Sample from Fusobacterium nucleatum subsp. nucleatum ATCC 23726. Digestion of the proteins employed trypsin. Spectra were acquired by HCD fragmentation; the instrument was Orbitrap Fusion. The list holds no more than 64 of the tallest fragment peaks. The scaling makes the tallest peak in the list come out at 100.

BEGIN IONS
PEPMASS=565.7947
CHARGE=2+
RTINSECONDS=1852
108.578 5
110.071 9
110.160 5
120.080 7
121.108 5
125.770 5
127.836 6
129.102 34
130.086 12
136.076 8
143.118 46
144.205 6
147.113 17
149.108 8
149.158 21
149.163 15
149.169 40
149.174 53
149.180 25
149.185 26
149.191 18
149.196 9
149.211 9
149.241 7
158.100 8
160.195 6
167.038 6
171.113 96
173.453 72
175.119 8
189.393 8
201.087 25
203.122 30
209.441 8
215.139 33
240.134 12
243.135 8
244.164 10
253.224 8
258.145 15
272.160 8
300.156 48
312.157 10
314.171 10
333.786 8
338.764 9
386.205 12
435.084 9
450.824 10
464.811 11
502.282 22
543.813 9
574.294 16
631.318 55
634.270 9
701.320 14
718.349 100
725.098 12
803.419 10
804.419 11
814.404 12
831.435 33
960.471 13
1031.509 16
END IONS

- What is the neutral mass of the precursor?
  The m/z less the proton mass (1.00728), all multiplied by 2, is 1129.575 Da.

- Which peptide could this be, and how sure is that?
  VAELSGGNQQK
Assignment confidence: 0.99

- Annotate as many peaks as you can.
  147.113 is y1, 574.294 is y5, 631.318 is y6, 718.349 is y7, 831.435 is y8, 960.471 is y9, 1031.509 is y10, 171.113 is b2, 300.156 is b3, 129.102 is y1-H2O, 130.086 is y1-NH3, 258.145 is y2-NH3, 386.205 is y3-NH3, 701.320 is y7-NH3, 814.404 is y8-NH3, 143.118 is a2, 272.160 is a3, 201.087 is internal AE, 215.139 is internal EL-CO, 243.135 is internal EL, 314.171 is internal AEL